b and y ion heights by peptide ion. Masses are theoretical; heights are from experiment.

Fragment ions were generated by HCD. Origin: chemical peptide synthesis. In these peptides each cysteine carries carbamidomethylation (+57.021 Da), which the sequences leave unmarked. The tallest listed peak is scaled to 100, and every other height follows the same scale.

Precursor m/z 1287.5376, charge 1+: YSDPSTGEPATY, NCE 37
(182.0812,38) = y1,
(251.1026,14) = b2,
(283.1288,100) = y2,
(354.1660,10) = y3,
(366.1296,35) = b3,
(451.2187,54) = y4,
(463.1823,9) = b4,
(708.2835,7) = b7,
(837.3261,16) = b8

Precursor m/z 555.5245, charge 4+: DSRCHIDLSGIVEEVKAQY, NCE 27
(182.0812,21) = y1,
(310.1397,1) = y2,
(381.1768,2) = y3,
(385.1741,2) = b6^2,
(433.7163,2) = y7^2,
(442.6876,6) = b7^2,
(483.2505,3) = y8^2,
(499.2296,9) = b8^2,
(509.2718,11) = y4,
(542.7457,7) = b9^2,
(571.2564,100) = b10^2,
(608.3402,15) = y5,
(627.7984,90) = b11^2,
(637.3194,4) = b17^3,
(656.2569,1) = b5,
(677.3326,29) = b12^2,
(680.0056,7) = b18^3,
(737.3828,18) = y6,
(741.8539,14) = b13^2,
(769.3410,2) = b6,
(806.3752,12) = b14^2,
(855.9094,4) = b15^2,
(866.4254,22) = y7,
(884.3679,1) = b7,
(965.4938,1) = y8,
(1141.5055,4) = b10

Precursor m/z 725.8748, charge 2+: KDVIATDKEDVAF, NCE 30
(166.0863,71) = y1,
(237.1234,72) = y2,
(244.1292,100) = b2,
(336.1918,5) = y3,
(343.1976,97) = b3,
(456.2816,84) = b4,
(500.7691,16) = b9^2,
(527.3188,52) = b5,
(558.2826,98) = b10^2,
(607.8168,41) = b11^2,
(628.3665,23) = b6,
(643.3353,41) = b12^2,
(708.3563,15) = y6,
(743.3934,27) = b7,
(823.3832,12) = y7,
(871.4883,9) = b8,
(924.4309,22) = y8,
(995.4680,42) = y9,
(1000.5309,9) = b9,
(1108.5521,17) = y10,
(1115.5579,21) = b10,
(1207.6205,8) = y11,
(1214.6263,16) = b11,
(1285.6635,5) = b12,
(1322.6475,6) = y12

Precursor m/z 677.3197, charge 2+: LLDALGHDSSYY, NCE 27
(182.0812,71) = y1,
(227.1754,34) = b2,
(342.2024,23) = b3,
(345.1445,36) = y2,
(413.2395,17) = b4,
(505.2511,2) = b10^2,
(526.3235,4) = b5,
(586.7828,4) = b11^2,
(620.7776,2) = y11^2,
(720.4039,6) = b7,
(771.2944,7) = y6,
(828.3159,34) = y7,
(835.4308,8) = b8,
(922.4629,16) = b9,
(941.4000,22) = y8,
(1009.4949,68) = b10,
(1012.4371,20) = y9,
(1127.4640,100) = y10,
(1172.5582,43) = b11,
(1240.5481,13) = y11

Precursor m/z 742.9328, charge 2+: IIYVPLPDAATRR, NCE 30
(175.1190,21) = y1,
(227.1754,66) = b2,
(331.2201,1) = y2,
(390.2387,94) = b3,
(393.7145,9) = y7^2,
(489.3072,13) = b4,
(498.7829,76) = y9^2,
(548.3171,20) = y10^2,
(574.3420,41) = y5,
(586.3599,2) = b5,
(629.8488,37) = y11^2,
(686.3908,15) = y12^2,
(786.4217,15) = y7,
(899.5057,2) = y8,
(911.5237,2) = b8,
(996.5585,100) = y9,
(1095.6270,6) = y10,
(1258.6902,10) = y11,
(1310.7467,7) = b12